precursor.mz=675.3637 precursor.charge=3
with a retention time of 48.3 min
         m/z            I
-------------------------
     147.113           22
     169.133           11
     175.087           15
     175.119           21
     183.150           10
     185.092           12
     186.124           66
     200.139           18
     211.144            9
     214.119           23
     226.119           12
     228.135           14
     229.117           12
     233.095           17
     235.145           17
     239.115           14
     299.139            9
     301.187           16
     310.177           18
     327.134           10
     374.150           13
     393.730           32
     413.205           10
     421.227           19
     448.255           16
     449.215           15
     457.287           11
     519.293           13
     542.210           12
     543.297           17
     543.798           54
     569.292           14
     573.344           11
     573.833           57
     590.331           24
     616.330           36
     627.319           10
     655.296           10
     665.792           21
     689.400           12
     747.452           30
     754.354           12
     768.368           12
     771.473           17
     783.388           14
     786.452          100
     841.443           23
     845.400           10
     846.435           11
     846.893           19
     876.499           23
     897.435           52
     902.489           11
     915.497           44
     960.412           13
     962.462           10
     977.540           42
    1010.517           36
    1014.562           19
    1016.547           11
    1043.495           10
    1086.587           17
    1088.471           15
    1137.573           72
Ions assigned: 147.113: y1, 200.139: a2, 228.135: b2, 301.187: y3, 393.730: y8++, 448.255: y4, 519.293: y5, 542.210: int(PGEEE), 543.297: int(PVAAFG), 590.331: y6, 655.296: int(PGEEEL), 689.400: y7, 786.452: y8, 897.435: b8, 915.497: y9, 1010.517: b9, 1014.562: y10
Peptide: NLKPGEEELVEPVAAFGPK, probability 99%
Modifications: none
Chemical formula: C92H146N22O29
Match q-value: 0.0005
Organism: Psylliodes chrysocephalus
Residues whose order the peaks leave open: N1-L2, K3-E8, G17-P18
Looks chimeric with: NVC(cam)TEAGLFAIR [z=2] - 175.119: y1, 214.119: b2, 374.150: b3, 747.452: y7, 876.499: y8, 977.540: y9, 1137.573: y10

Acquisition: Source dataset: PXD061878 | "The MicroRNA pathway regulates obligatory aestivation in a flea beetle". Taxonomy: Psylliodes chrysocephalus. Recorded for this sample: material: whole body, adult females (pool of 4). Digestion was done with trypsin. Acquired on Q Exactive with HCD.